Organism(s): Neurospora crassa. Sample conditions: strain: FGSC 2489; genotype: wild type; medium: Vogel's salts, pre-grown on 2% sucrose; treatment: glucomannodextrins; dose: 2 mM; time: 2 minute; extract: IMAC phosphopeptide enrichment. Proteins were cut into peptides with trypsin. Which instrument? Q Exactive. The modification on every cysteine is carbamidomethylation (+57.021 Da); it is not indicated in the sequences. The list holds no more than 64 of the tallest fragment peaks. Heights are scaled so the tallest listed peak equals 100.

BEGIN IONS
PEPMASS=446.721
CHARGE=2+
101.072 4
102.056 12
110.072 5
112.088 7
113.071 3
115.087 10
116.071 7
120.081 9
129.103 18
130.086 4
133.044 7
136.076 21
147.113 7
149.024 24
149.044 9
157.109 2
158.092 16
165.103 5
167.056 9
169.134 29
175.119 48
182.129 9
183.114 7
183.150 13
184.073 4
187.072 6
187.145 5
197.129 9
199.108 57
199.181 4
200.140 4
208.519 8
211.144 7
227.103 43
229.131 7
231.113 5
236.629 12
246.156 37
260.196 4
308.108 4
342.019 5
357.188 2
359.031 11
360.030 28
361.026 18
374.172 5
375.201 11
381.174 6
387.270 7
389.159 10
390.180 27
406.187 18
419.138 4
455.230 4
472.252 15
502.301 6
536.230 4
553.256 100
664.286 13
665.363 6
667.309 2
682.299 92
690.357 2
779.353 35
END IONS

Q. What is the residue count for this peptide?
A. Residues: 7.

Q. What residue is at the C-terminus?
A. It is arginine (R).

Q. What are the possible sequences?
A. LPEFCAR
Confidence: firm, 99%

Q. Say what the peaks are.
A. {"102.056": "immonium E", "112.088": "immonium R-NH3", "120.081": "immonium F", "133.044": "immonium C(cam)", "157.109": "y1-H2O", "158.092": "y1-NH3", "175.119": "y1", "183.150": "a2", "199.108": "internal PE-CO", "211.144": "b2", "227.103": "internal PE", "229.131": "y2-NH3", "246.156": "y2", "308.108": "internal FC", "374.172": "internal PEF", "381.174": "y6-H2O^2", "389.159": "y3-NH3", "390.180": "y6^2", "406.187": "y3", "536.230": "y4-NH3", "553.256": "y4", "664.286": "y5-H2O", "682.299": "y5", "779.353": "y6"}

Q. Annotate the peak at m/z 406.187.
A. The signal at m/z 406.187 corresponds to y3, namely the last 3 residues (CAR), charge 1+.